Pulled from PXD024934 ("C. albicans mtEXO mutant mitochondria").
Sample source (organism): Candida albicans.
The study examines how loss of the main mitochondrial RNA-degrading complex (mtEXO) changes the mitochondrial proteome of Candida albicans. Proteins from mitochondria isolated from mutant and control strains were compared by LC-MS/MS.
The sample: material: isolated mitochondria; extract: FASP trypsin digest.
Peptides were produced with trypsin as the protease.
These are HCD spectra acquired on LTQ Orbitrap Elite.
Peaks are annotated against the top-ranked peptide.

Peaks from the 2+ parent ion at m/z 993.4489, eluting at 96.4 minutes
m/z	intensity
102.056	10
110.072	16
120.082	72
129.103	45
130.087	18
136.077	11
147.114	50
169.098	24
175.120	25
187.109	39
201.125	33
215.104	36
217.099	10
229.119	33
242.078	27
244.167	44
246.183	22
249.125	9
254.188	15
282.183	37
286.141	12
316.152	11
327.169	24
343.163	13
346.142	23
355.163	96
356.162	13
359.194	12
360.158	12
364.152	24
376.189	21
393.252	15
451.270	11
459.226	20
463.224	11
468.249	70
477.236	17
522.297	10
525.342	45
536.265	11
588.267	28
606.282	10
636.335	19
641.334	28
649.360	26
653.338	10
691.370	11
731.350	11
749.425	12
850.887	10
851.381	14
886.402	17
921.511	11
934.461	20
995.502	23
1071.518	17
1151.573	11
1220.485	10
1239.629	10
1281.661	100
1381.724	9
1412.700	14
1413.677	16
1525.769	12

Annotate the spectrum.
- 147.114: y1
- 246.183: y2
- 393.252: y3
- 522.297: y4
- 653.338: y5
- 1239.629: y10
- 850.887: y14^2+
- 886.402: y15^2+
- 215.104: b2
- 286.141: b3
- 343.163: b4
- 1220.485: b11
- 129.103: y1-H2O
- 130.087: y1-NH3
- 187.109: a2
- 376.189: internal EFV
- 102.056: Imm-E
- 120.082: Imm-F
- 851.381: y14^2+ M+1

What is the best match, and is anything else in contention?
DVAGC[+57.0215]DESKEEIMEFVK (99%)